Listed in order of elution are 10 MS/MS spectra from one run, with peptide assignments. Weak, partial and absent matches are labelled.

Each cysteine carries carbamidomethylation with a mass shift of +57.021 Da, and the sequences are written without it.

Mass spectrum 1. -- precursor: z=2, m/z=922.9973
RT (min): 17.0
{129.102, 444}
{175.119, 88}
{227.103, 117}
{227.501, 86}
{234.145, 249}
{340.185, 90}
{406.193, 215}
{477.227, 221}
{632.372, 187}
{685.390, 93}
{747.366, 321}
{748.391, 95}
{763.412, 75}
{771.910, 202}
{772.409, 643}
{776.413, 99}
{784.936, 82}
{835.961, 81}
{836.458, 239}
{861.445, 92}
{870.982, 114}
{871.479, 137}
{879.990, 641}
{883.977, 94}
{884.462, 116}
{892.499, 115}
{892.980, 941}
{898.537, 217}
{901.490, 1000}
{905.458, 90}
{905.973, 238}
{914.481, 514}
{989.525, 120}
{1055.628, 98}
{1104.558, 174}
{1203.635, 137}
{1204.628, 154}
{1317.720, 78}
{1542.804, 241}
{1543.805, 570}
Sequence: TAKPEIVDNKDGTVTVR as its M+2 isotope
Assignment confidence: 99%
Calculated mass: 1841.9847 Da
Intensity explained: 32%
Assigned peaks: y1 (175.119), y6 (632.372), y14²⁺ (771.910), y14²⁺ iso1 (772.409), b15-H2O²⁺ (776.413), y15²⁺ (835.961), b8-H2O (836.458), y16²⁺ (871.479), y9 (989.525), y10 (1104.558), y11 (1203.635), y11 iso1 (1204.628), y14 (1542.804), y14 iso1 (1543.805)

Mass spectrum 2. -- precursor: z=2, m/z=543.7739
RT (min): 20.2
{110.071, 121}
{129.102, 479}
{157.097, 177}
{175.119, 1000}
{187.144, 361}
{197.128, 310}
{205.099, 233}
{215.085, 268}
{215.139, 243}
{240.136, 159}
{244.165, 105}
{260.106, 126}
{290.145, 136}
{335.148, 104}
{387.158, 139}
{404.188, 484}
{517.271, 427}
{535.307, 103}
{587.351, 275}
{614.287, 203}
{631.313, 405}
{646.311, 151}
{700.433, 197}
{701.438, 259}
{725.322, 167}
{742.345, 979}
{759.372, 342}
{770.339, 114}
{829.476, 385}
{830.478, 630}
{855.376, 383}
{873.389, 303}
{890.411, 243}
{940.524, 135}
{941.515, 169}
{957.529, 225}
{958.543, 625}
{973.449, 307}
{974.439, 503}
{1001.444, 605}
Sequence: LT(-h2o)MQNLNDR
Assignment confidence: 45%
Competing matches: IT(-h2o)MQNLNDR [45%]
Assigned peaks, taking the likeliest candidate: y1 (175.119), b2 (197.128), T(-h2o)M internal (215.085), MQ internal (260.106), y2 (290.145), y3-NH3 (387.158), y3 (404.188), y4 (517.271), y5-NH3 (614.287), y5 (631.313), y6-NH3 (742.345), y6 (759.372), y7-NH3 (873.389), y7 (890.411), y8 (973.449)

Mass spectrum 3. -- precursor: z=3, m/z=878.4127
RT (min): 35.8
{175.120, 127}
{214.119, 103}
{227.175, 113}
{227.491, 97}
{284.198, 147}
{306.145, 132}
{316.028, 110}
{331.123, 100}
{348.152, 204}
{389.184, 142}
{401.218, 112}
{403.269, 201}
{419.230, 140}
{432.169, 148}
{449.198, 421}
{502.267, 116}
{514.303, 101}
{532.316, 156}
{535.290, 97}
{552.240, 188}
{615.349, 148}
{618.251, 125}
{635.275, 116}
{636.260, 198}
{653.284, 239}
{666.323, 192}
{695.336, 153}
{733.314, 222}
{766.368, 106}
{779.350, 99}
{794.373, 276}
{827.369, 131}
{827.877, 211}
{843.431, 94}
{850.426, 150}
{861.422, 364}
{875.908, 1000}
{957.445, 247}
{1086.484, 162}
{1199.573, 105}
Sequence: TTTYTQSVPPGQGDLEYQMSTTAR as its M+1 isotope
Assignment confidence: 90%
Calculated mass: 2631.2123 Da
Intensity explained: 45%
Assigned peaks: y1 (175.120), y7-NH3²⁺ (389.184), b4-H2O (449.198), y5 (535.290), PPGQGD internal (552.240), y6 (666.323), y7 (794.373), y15²⁺ (827.369), y15²⁺ iso1 (827.877), y16²⁺ (875.908), y8 (957.445), y9 (1086.484), y10 (1199.573)

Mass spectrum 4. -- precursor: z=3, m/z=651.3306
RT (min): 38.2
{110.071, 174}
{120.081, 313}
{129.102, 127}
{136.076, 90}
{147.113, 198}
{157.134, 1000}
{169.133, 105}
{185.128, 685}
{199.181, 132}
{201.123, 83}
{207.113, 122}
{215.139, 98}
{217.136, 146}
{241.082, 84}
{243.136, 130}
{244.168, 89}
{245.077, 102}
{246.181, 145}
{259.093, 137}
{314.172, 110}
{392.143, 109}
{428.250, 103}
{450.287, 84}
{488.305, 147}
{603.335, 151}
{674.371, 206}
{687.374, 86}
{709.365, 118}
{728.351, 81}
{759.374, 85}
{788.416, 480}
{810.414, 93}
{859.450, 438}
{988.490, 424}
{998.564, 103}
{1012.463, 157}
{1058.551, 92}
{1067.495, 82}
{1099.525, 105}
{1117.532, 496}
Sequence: (+26)-TDLEKDIVSDTSGDFRK
Assignment confidence: 30%
Competing matches: anything else [70%]
Assigned peaks: imm F (120.081), y1-H2O (129.102), y1 (147.113), y3-NH3²⁺ (217.136), y3 (450.287), y6 (709.365), b6 (728.351), y7 (810.414), y9 (1012.463)

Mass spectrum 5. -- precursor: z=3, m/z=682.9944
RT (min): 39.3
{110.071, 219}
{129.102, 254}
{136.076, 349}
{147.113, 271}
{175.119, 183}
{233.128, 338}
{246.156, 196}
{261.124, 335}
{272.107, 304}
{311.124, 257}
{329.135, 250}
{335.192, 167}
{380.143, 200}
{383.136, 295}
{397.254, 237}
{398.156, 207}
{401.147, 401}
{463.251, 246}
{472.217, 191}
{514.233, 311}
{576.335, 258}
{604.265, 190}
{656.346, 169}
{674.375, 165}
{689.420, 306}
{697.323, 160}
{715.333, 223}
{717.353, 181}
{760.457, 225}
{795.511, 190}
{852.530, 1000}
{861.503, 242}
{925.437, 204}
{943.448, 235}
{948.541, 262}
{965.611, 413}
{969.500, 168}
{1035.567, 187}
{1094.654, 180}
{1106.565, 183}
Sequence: RAEDGSVIDYE(-h2o)LIDQDAR
Assignment confidence: 15%
Competing matches: RAEDGSVID(-h2o)YELIDQDAR [15%]; anything else [70%]
Assigned peaks, taking the likeliest candidate: imm Y (136.076), y1 (175.119), y2 (246.156), b4 (472.217), y5 (604.265), b7-H2O (697.323), b7 (715.333), y6 (717.353), b9-H2O (925.437), b9 (943.448)

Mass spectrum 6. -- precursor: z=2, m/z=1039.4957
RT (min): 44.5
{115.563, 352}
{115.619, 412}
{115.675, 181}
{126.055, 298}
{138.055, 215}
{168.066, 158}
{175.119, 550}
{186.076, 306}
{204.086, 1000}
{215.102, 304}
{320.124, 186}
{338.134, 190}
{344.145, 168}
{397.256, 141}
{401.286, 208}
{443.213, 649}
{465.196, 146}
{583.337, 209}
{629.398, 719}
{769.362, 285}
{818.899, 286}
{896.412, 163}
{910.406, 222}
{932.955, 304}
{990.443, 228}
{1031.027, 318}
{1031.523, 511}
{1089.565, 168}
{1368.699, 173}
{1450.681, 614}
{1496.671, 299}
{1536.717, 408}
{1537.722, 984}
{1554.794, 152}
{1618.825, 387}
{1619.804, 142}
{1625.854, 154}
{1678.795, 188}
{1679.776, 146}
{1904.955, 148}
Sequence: VDIDVPDVDVHGPDWHLK with a sodium ion in place of a proton (+21.982 Da); the site is not settled
Assignment confidence: 40%
Competing matches: anything else [60%]
Assigned peaks: b2 (215.102), y3 (397.256), b4 (443.213), y4 (583.337), b9 (990.443), y13 (1536.717)

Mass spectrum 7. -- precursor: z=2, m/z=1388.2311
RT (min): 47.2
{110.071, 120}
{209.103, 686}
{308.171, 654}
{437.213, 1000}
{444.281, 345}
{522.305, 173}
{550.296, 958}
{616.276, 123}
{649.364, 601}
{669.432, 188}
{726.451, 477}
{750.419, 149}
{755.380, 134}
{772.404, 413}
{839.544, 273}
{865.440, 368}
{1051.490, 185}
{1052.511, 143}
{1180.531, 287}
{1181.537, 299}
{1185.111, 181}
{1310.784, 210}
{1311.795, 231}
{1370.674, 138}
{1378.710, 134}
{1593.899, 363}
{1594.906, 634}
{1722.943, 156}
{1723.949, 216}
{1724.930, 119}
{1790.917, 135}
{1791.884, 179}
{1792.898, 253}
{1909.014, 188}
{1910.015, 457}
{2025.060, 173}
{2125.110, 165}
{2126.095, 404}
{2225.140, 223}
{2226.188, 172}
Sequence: AHVEIVTDGEEPADMIQVLGPKPSLK as its M+2 isotope
Assignment confidence: 99%
Calculated mass: 2772.4368 Da
Intensity explained: 76%
Assigned peaks: imm H (110.071), b2 (209.103), b3 (308.171), b4 (437.213), y4 (444.281), a5 (522.305), b5 (550.296), b6 (649.364), y6 (669.432), y7 (726.451), b7 (750.419), y8 (839.544), b8 (865.440), b10 (1051.490), b11 (1180.531), b11 iso1 (1181.537), y12 (1310.784), y12 iso1 (1311.795), precursor-NH3²⁺ (1378.710), y15 (1593.899), y15 iso1 (1594.906), y16 (1722.943), y16 iso1 (1723.949), y18 (1909.014), y18 iso1 (1910.015)

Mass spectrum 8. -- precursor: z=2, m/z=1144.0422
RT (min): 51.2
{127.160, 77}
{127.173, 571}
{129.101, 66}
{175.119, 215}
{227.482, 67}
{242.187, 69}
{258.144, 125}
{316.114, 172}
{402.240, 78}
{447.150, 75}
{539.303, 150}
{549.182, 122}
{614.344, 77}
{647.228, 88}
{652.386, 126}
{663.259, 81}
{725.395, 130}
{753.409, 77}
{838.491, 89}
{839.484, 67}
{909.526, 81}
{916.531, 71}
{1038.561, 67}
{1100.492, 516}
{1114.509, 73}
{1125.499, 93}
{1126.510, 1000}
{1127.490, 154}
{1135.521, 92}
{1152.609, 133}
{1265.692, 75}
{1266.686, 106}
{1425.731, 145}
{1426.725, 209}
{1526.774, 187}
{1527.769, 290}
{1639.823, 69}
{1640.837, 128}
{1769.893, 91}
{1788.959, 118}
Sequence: AEDMAELTCLNEASVLHNLR as its M+1 isotope
Assignment confidence: 30%
Competing matches: anything else [70%]
Assigned peaks: y1 (175.119), ASV internal (258.144), b3 (316.114), y3 (402.240), b4 (447.150), y4 (539.303), b6 (647.228), y5 (652.386), y7 (838.491), y8 (909.526), y9 (1038.561), y10 (1152.609), y11 (1265.692), y11 iso1 (1266.686), y12 (1425.731), y12 iso1 (1426.725), y13 (1526.774), y13 iso1 (1527.769)

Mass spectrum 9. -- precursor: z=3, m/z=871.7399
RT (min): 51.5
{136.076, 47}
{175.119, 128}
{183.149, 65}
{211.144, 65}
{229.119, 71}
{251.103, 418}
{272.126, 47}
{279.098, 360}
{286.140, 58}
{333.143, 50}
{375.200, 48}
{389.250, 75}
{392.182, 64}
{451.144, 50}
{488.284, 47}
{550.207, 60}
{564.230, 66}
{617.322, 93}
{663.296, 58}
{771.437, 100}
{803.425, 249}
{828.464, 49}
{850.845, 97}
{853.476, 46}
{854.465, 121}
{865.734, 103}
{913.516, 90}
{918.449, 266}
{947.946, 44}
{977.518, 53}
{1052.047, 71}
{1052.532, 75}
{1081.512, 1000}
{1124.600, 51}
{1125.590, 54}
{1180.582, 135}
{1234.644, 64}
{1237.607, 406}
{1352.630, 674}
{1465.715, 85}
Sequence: EFSNQLAGQVNVEMDAAPAVDLTR, carrying a potassium ion in place of a proton (+37.956 Da) at an undetermined site
Assignment confidence: 25%
Competing matches: anything else [75%]
Assigned peaks: y1 (175.119), y3 (389.250), y7 (771.437), precursor-H2O³⁺ (865.734), y9 (913.516), y18²⁺ (947.946)

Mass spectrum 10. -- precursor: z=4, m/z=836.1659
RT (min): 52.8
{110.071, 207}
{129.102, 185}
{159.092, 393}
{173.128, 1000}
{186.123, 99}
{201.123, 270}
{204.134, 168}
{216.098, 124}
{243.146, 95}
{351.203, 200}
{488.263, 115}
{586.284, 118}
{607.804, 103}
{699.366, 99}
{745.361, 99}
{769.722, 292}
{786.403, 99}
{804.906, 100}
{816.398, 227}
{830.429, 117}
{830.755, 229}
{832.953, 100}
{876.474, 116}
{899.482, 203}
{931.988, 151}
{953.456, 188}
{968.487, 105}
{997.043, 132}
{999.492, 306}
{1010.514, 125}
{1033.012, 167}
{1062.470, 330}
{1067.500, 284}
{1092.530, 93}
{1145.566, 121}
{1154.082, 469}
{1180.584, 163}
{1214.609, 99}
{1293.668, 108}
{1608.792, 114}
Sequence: VNYQTGPIVWGEPGTN(deam)GQHAFYQLIHQGTK
Assignment confidence: 40%
Competing matches: VNYQTGPIVWGEPGTNGQ(deam)HAFYQLIHQGTK [5%]; VNYQTGPIVWGEPGTNGQHAFYQLIHQ(deam)GTK [5%]; anything else [50%]
Assigned peaks, taking the likeliest candidate: imm H (110.071), y1-H2O (129.102), imm W (159.092), a2 (186.123), y18²⁺ (999.492), y20²⁺ (1092.530)

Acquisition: Taxon: Bos taurus. Recorded for this sample: strain: Holstein; material: rumen epithelium. Cleavage enzyme: trypsin. Fragmentation by HCD; spectra measured on Q Exactive HF.